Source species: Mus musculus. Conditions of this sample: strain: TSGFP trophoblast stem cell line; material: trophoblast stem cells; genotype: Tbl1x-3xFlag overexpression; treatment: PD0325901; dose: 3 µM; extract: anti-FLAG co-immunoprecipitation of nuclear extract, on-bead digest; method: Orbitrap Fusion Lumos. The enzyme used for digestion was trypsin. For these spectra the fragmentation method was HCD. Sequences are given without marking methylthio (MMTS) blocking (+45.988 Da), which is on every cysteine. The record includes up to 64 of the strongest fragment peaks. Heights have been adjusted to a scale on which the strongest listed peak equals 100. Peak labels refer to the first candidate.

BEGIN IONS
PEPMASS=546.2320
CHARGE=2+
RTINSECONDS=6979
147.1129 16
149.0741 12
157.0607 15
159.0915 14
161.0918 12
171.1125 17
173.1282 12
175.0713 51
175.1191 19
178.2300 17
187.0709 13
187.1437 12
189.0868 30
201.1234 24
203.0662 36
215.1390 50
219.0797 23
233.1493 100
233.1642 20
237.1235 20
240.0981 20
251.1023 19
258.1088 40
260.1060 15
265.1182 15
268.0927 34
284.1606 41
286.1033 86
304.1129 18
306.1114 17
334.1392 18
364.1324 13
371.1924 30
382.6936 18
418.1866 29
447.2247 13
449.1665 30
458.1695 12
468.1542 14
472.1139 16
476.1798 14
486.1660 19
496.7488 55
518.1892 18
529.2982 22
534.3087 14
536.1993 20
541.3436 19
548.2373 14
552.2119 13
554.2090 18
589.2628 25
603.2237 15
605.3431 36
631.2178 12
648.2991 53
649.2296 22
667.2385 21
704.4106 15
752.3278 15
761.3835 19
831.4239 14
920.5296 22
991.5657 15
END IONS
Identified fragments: a(2) (175.0713), b(2) (203.0662), y(2)-H2O (215.1390), y(2) (233.1493), b(3)-H2O (286.1033), b(3) (304.1129), SMS internal (306.1114), b(4)-H2O (449.1665), b(5)-H2O (536.1993), b(5) (554.2090), b(6)-H2O (667.2385)
Top hit: DSTYSMSSTL [moderate, 70%]
Observed mass: 1090.449 Da